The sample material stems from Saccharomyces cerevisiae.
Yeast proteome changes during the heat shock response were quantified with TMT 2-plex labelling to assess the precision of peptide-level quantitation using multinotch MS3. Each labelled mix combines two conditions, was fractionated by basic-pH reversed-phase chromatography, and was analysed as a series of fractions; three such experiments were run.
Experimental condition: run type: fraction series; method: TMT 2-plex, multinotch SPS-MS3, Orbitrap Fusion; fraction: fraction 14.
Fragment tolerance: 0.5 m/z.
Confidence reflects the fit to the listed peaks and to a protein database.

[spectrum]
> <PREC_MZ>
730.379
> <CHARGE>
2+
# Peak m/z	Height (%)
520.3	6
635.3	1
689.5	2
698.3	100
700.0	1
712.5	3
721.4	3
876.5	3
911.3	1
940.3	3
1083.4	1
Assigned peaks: no ion series assigned
Leading candidate: none found
Observed mass: 1458.743 Da